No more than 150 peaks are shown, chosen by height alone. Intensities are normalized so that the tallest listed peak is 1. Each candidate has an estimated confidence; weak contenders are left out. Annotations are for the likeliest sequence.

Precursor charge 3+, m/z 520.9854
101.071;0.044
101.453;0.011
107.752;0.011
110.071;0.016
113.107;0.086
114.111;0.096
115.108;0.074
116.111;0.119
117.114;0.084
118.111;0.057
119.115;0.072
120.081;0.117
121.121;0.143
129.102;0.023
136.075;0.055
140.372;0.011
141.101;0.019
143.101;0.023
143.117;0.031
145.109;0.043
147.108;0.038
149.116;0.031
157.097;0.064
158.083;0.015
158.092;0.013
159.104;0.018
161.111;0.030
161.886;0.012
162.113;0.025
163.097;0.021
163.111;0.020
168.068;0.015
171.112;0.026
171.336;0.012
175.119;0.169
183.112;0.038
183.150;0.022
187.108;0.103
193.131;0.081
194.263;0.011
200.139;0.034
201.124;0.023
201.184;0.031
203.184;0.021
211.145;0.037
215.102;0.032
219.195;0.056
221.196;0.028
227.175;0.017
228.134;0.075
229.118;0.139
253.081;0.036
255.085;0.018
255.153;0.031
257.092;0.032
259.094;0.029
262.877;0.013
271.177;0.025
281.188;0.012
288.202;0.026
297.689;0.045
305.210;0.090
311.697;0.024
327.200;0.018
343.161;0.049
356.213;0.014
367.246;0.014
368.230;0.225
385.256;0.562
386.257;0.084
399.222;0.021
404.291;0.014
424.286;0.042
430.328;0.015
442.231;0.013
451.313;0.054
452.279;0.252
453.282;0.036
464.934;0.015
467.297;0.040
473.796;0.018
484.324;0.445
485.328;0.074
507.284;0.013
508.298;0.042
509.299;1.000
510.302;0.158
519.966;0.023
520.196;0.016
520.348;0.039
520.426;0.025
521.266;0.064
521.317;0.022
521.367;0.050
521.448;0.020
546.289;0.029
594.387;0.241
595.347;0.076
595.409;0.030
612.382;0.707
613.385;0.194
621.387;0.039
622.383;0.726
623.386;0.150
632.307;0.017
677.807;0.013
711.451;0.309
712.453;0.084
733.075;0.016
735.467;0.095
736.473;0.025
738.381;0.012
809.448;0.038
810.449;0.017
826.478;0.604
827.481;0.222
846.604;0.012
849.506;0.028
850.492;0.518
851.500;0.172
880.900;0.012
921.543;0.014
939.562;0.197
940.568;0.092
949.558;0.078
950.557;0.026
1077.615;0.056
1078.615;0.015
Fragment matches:
- Q immonium, 101.071
- reporter ion, 113.107
- reporter ion, 114.111
- reporter ion, 115.108
- reporter ion, 116.111
- reporter ion, 117.114
- reporter ion, 118.111
- reporter ion, 119.115
- reporter ion, 121.121
- internal GI-CO, 143.117
- y1-NH3, 158.092
- internal GI, 171.112
- y1, 175.119
- internal PL-CO, 183.150
- internal DV-CO, 187.108
- y3(2+), 193.131
- internal VQ-CO, 200.139
- internal LD-CO, 201.124
- internal PL, 211.145
- internal DV, 215.102
- internal IL, 227.175
- internal VQ, 228.134
- internal LD, 229.118
- y2-NH3, 271.177
- y2, 288.202
- intact tag, 305.210
- internal VQV, 327.200
- internal DVQ, 343.161
- y3-H2O, 367.246
- y3-NH3, 368.230
- y3, 385.256
- y3 M+1, 386.257
- internal GILD, 399.222
- a1, 424.286
- internal DVQV, 442.231
- b1, 452.279
- b1 M+1, 453.282
- y4-NH3, 467.297
- y4, 484.324
- y4 M+1, 485.328
- b2, 509.299
- b2 M+1, 510.302
- a3, 594.387
- y5-NH3, 595.347
- y5, 612.382
- y5 M+1, 613.385
- b3, 622.383
- b3 M+1, 623.386
- y6, 711.451
- y6 M+1, 712.453
- b4, 735.467
- b4 M+1, 736.473
- y7-NH3, 809.448
- y7-NH3 M+1, 810.449
- y7, 826.478
- y7 M+1, 827.481
- b5, 850.492
- b5 M+1, 851.500
- y8-H2O, 921.543
- y8, 939.562
- y8 M+1, 940.568
- b6, 949.558
- b6 M+1, 950.557
- b7, 1077.615
- b7 M+1, 1078.615
Call: (itraq8)-FGILDVQVPLR (99%)
Modifications: an iTRAQ 8-plex tag on the N-terminus
Calculated mass: 1559.9342 Da
Explained intensity: 85%
Backbone bonds with an ion: 10 of 10
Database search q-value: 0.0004
Protein match: Uncharacterized protein (PTTT1_LOCUS52116, A0A8J9TZC9)
Order not shown by the fragments: none

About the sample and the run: Source species: Phaeodactylum tricornutum. Sample details: material: cells. Proteins were digested with trypsin. Measurements were performed with LTQ Orbitrap Velos as the instrument.